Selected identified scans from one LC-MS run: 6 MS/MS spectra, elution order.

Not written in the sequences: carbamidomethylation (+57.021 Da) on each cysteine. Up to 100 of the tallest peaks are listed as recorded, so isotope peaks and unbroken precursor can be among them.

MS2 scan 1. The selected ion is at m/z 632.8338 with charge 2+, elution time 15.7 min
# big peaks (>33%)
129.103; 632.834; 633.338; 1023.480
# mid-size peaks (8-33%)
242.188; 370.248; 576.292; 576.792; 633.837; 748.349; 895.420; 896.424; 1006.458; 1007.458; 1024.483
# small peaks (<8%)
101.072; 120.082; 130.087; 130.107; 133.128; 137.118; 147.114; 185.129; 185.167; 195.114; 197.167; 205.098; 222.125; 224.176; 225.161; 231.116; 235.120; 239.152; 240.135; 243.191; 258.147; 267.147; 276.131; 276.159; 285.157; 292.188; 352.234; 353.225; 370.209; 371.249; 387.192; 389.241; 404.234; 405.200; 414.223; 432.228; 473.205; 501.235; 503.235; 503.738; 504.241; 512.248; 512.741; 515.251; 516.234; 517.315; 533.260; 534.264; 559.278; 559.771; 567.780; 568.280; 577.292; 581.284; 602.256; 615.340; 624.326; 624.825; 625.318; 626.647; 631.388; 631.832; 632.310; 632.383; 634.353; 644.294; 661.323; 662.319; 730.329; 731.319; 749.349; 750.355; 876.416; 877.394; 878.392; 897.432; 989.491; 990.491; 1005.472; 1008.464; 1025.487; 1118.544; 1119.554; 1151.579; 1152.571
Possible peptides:
1. IKQFSQQEEK (confidence 0.99)
Error: +5.6 ppm; Organism: Homo sapiens
Fragment matches:
m/z 129.103: y1-H2O+
m/z 633.338: precursor++ isotope
m/z 632.834: precursor++
m/z 1023.480: y8+
m/z 895.420: y7+
m/z 1024.483: y8+ isotope
m/z 1006.458: y8-NH3+
m/z 576.292: y9++
m/z 242.188: b2+
m/z 576.792: y9++ isotope
m/z 748.349: y6+
m/z 896.424: y7+ isotope
m/z 370.248: b3+
m/z 633.837: precursor++ 2nd isotope
m/z 1007.458: y8-NH3+ isotope
m/z 1025.487: y8+ 2nd isotope
m/z 749.349: y6+ isotope
m/z 147.114: y1+
m/z 1005.472: y8-H2O+
m/z 624.326: precursor-NH3++
m/z 130.107: y1-H2O+ isotope
m/z 276.159: y2+
m/z 258.147: y2-H2O+
m/z 897.432: y7+ 2nd isotope
m/z 577.292: y9++ 2nd isotope
m/z 503.235: y8-H2O++
m/z 533.260: y4+
m/z 661.323: y5+
m/z 1008.464: y8-NH3+ 2nd isotope
m/z 405.200: y3+
m/z 567.780: y9-NH3++
m/z 225.161: b2-NH3+
m/z 568.280: y9-NH3++ isotope
m/z 130.087: y1-NH3+
m/z 101.072: Imm-Q
m/z 1118.544: b9+
m/z 731.319: y6-NH3+
m/z 1151.579: y9+
m/z 624.825: precursor-NH3++ isotope
m/z 371.249: b3+ isotope
m/z 515.251: y4-H2O+
m/z 243.191: b2+ isotope
m/z 503.738: y8-H2O++ isotope
m/z 224.176: b2-H2O+
m/z 516.234: y4-NH3+
m/z 730.329: y6-H2O+
m/z 517.315: b4+
m/z 387.192: y3-H2O+
m/z 559.771: b9++
m/z 644.294: y5-NH3+
m/z 120.082: Imm-F
m/z 352.234: b3-H2O+
m/z 534.264: y4+ isotope
m/z 1119.554: b9+ isotope
m/z 750.355: y6+ 2nd isotope
m/z 504.241: y8-H2O++ 2nd isotope
m/z 473.205: internal SQQE
m/z 404.234: internal KQF
m/z 353.225: b3-NH3+
m/z 512.248: y8++

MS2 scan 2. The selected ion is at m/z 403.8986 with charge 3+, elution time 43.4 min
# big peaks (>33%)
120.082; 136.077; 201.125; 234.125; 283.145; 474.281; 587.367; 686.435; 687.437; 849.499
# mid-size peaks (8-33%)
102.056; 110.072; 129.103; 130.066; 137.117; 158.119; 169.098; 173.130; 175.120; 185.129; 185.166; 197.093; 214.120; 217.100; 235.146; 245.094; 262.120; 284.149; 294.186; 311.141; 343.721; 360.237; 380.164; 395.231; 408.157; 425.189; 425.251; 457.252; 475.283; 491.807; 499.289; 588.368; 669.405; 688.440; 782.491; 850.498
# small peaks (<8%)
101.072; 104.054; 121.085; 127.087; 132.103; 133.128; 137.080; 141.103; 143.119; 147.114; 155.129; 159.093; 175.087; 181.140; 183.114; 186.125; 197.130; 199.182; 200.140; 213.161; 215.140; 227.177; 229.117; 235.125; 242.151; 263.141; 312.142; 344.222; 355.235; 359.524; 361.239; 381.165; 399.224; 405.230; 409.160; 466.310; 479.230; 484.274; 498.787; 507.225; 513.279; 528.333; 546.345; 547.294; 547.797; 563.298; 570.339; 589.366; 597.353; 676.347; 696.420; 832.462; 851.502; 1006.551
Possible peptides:
1. VNFYVINGKR (confidence 0.99)
Error: +6.1 ppm; Organism: Homo sapiens
Fragment matches:
m/z 587.367: y5+
m/z 686.435: y6+
m/z 120.082: Imm-F
m/z 136.077: Imm-Y
m/z 474.281: y4+
m/z 849.499: y7+
m/z 283.145: internal FY-CO
m/z 234.125: internal NF-CO
m/z 687.437: y6+ isotope
m/z 588.368: y5+ isotope
m/z 175.120: y1+
m/z 850.498: y7+ isotope
m/z 214.120: b2+
m/z 311.141: internal FY
m/z 235.146: internal YV-CO
m/z 343.721: y6++
m/z 197.093: b2-NH3+
m/z 425.251: y7++
m/z 262.120: internal NF
m/z 475.283: y4+ isotope
m/z 360.237: y3+
m/z 185.166: internal VI-CO
m/z 457.252: y4-NH3+
m/z 688.440: y6+ 2nd isotope
m/z 294.186: y5++
m/z 669.405: y6-NH3+
m/z 284.149: internal FY-CO isotope
m/z 499.289: y8++ isotope
m/z 547.294: y9-NH3++
m/z 498.787: y8++
m/z 263.141: internal YV
m/z 121.085: Imm-F isotope
m/z 186.125: a2+
m/z 570.339: y5-NH3+
m/z 137.080: Imm-Y isotope
m/z 547.797: y9-NH3++ isotope
m/z 851.502: y7+ 2nd isotope
m/z 507.225: b4-NH3+
m/z 344.222: y6++ isotope
m/z 361.239: y3+ isotope
m/z 312.142: internal FY isotope
m/z 589.366: y5+ 2nd isotope
m/z 213.161: internal VI

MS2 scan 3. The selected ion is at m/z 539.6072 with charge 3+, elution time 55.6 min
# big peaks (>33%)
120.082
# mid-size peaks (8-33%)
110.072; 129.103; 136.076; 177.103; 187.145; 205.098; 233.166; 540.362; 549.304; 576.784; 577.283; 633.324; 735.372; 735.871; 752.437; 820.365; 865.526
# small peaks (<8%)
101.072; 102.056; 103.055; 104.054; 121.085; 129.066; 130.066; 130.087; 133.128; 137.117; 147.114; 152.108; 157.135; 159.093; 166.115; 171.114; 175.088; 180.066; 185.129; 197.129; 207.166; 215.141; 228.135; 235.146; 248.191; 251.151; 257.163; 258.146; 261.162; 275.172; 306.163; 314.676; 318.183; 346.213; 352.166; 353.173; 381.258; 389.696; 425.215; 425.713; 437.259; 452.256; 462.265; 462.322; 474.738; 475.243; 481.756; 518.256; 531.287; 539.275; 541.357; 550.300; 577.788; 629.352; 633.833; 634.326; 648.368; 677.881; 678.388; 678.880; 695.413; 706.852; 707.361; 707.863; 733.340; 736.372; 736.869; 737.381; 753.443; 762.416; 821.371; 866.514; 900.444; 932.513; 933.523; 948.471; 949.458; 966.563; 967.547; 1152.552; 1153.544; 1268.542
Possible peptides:
1. FGFIGFKSEEEAQK (confidence 0.99)
Error: +7.1 ppm; Organism: Homo sapiens
Fragment matches:
m/z 120.082: Imm-F
m/z 129.103: y1-H2O+
m/z 633.324: y11++
m/z 735.372: y13++
m/z 577.283: y10++ isotope
m/z 205.098: b2+
m/z 576.784: y10++
m/z 177.103: a2+
m/z 820.365: y7+
m/z 735.871: y13++ isotope
m/z 233.166: internal FI-CO
m/z 121.085: Imm-F isotope
m/z 736.372: y13++ 2nd isotope
m/z 352.166: b3+
m/z 948.471: y8+
m/z 1152.552: y10+
m/z 147.114: y1+
m/z 577.788: y10++ 2nd isotope
m/z 101.072: Imm-Q
m/z 102.056: Imm-E
m/z 706.852: y12++
m/z 318.183: internal GFI
m/z 258.146: y2-NH3+
m/z 171.114: internal IG
m/z 474.738: y8++
m/z 130.087: y1-NH3+
m/z 346.213: y3+
m/z 821.371: y7+ isotope
m/z 275.172: y2+
m/z 736.869: y13++ 3rd isotope
m/z 261.162: internal FI
m/z 733.340: y6+
m/z 353.173: b3+ isotope
m/z 257.163: y2-H2O+

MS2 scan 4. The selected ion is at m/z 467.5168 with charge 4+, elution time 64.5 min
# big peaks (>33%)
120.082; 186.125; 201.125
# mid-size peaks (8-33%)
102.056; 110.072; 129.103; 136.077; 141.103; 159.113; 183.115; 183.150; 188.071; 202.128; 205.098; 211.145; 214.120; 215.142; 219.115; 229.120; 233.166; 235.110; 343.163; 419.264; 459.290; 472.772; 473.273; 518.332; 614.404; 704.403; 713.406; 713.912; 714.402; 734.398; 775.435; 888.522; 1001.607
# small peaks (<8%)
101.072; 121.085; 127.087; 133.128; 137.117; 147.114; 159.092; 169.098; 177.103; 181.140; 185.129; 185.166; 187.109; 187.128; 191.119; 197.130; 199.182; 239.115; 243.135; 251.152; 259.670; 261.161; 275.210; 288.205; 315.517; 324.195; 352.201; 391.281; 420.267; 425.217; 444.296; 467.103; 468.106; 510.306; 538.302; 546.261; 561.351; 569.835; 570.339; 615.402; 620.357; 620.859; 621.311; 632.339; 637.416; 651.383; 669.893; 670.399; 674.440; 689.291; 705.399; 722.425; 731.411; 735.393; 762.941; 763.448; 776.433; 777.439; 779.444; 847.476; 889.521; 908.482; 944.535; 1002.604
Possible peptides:
1. DLNVSVTHLIAGEVGSKK (confidence 0.99)
Error: +9.1 ppm; Organism: Homo sapiens
Fragment matches:
m/z 201.125: a2+
m/z 186.125: internal NV-CO
m/z 713.406: y14++
m/z 713.912: y14++ isotope
m/z 129.103: y1-H2O+
m/z 775.435: y8+
m/z 704.403: y7+
m/z 419.264: y4+
m/z 229.120: b2+
m/z 110.072: Imm-H
m/z 888.522: y9+
m/z 202.128: a2+ isotope
m/z 102.056: Imm-E
m/z 518.332: y5+
m/z 343.163: b3+
m/z 214.120: internal NV
m/z 1001.607: y10+
m/z 159.113: internal VS-CO
m/z 538.302: b10-NH3++
m/z 889.521: y9+ isotope
m/z 620.357: y12++
m/z 169.098: internal VS-H2O
m/z 187.109: internal VS
m/z 569.835: y11++
m/z 776.433: y8+ isotope
m/z 147.114: y1+
m/z 185.129: internal IA
m/z 620.859: y12++ isotope
m/z 669.893: y13++
m/z 570.339: y11++ isotope
m/z 1002.604: y10+ isotope
m/z 425.217: b8-NH3++
m/z 670.399: y13++ isotope
m/z 239.115: internal TH
m/z 251.152: internal HL
m/z 777.439: y8+ 2nd isotope
m/z 187.128: internal NV-CO isotope
m/z 324.195: y6++
m/z 259.670: y5++
m/z 763.448: y15++ isotope
m/z 762.941: y15++
m/z 352.201: internal THL
m/z 275.210: y2+
m/z 420.267: y4+ isotope

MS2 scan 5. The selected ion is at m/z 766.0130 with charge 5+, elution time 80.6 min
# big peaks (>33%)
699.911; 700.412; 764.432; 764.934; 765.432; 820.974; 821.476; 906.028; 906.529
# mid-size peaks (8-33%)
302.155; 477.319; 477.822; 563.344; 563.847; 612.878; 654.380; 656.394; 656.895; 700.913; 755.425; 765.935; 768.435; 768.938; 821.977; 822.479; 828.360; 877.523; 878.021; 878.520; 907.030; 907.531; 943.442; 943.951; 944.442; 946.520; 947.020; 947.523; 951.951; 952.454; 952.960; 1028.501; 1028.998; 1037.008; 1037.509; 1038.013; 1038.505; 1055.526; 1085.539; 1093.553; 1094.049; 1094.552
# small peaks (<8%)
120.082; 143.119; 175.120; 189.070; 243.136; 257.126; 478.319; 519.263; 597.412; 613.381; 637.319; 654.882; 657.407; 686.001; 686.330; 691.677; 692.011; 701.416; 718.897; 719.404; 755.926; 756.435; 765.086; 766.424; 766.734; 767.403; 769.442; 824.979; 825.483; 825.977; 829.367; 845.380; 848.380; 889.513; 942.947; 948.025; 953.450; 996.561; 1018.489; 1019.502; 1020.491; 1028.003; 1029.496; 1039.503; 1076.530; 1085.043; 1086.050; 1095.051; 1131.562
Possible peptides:
1. QQMEEKAPLPKYEESNLGLLESSVGDSRLPLVLR (confidence 0.90)
Error: +7.9 ppm; Organism: Homo sapiens
Fragment matches:
m/z 821.476: y15++ isotope
m/z 699.911: y13++
m/z 820.974: y15++
m/z 700.412: y13++ isotope
m/z 906.028: y17++
m/z 906.529: y17++ isotope
m/z 821.977: y15++ 2nd isotope
m/z 907.030: y17++ 2nd isotope
m/z 700.913: y13++ 2nd isotope
m/z 477.319: y8++
m/z 1038.505: b9-NH3+
m/z 1037.008: b18++
m/z 656.394: y12++
m/z 1037.509: b18++ isotope
m/z 1028.998: b18-NH3++ isotope
m/z 877.523: y16++
m/z 878.021: y16++ isotope
m/z 477.822: y8++ isotope
m/z 656.895: y12++ isotope
m/z 563.344: y10++
m/z 1094.049: b19++ isotope
m/z 563.847: y10++ isotope
m/z 943.442: b16-NH3++
m/z 951.951: b16++
m/z 1038.013: b18++ 2nd isotope
m/z 822.479: y15++ 3rd isotope
m/z 1093.553: b19++
m/z 1028.501: b18-NH3++
m/z 612.878: y11++
m/z 755.425: y14-H2O++
m/z 907.531: y17++ 3rd isotope
m/z 1094.552: b19++ 2nd isotope
m/z 1085.539: b19-NH3++ isotope
m/z 878.520: y16++ 2nd isotope
m/z 952.960: b16++ 2nd isotope
m/z 952.454: b16++ isotope
m/z 943.951: b16-NH3++ isotope
m/z 828.360: b7-NH3+
m/z 1055.526: b9+
m/z 243.136: internal LE
m/z 1085.043: b19-NH3++
m/z 701.416: y13++ 3rd isotope
m/z 175.120: y1+
m/z 613.381: y11++ isotope
m/z 257.126: b2+
m/z 755.926: y14-H2O++ isotope
m/z 1039.503: b9-NH3+ isotope
m/z 1028.003: b18-H2O++
m/z 1029.496: b18-NH3++ 2nd isotope
m/z 519.263: b9-H2O++
m/z 691.677: b18+++
m/z 1086.050: b19-NH3++ 2nd isotope
m/z 942.947: b16-H2O++
m/z 478.319: y8++ 2nd isotope
m/z 692.011: b18+++ isotope
m/z 845.380: b7+
m/z 1095.051: b19++ 3rd isotope
m/z 597.412: y5+
m/z 829.367: b7-NH3+ isotope

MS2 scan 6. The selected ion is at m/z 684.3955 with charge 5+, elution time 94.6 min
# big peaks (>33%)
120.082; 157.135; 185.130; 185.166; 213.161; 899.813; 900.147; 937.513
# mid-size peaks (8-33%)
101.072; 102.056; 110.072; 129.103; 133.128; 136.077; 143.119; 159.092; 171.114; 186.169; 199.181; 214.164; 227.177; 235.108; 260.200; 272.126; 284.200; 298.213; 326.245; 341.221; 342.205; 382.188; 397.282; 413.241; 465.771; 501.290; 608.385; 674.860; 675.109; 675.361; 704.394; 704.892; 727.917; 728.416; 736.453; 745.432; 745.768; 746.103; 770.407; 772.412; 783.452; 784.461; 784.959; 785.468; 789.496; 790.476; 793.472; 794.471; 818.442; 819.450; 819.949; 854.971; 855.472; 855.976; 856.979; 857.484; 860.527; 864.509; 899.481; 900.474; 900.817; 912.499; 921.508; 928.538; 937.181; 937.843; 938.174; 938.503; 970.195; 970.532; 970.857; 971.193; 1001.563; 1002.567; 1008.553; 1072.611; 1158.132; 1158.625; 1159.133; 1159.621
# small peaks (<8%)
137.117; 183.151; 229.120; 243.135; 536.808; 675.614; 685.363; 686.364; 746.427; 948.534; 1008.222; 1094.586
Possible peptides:
1. VILALVLPFHPYVENVGGKWEKPSEILEIK (confidence 0.90)
Error: +8.7 ppm; Organism: Homo sapiens
Fragment matches:
m/z 185.166: a2+
m/z 213.161: b2+
m/z 899.813: y23+++ isotope
m/z 900.147: y23+++ 2nd isotope
m/z 937.513: y24+++ isotope
m/z 120.082: Imm-F
m/z 937.843: y24+++ 2nd isotope
m/z 1158.625: y20++ isotope
m/z 110.072: Imm-H
m/z 129.103: y1-H2O+
m/z 900.474: y23+++ 3rd isotope
m/z 899.481: y23+++
m/z 970.532: y25+++ isotope
m/z 938.174: y24+++ 3rd isotope
m/z 1158.132: y20++
m/z 136.077: Imm-Y
m/z 298.213: internal ILA
m/z 937.181: y24+++
m/z 1159.133: y20++ 2nd isotope
m/z 397.282: b4+
m/z 284.200: internal ALV
m/z 159.092: Imm-W
m/z 326.245: b3+
m/z 928.538: y8+
m/z 186.169: a2+ isotope
m/z 382.188: internal PFH
m/z 260.200: y2+
m/z 772.412: y20+++
m/z 214.164: b2+ isotope
m/z 102.056: Imm-E
m/z 970.195: y25+++

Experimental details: Sample from Homo sapiens. Recorded for this sample: extract: whole proteome; method: triplex SILAC (light/medium/heavy), basic reversed-phase fractionation, Q Exactive; silac mix: light DMSO, medium lenalidomide 1 uM, heavy lenalidomide 10 uM; fraction: 16. Digestion of the proteins employed trypsin. For these spectra the fragmentation method was HCD.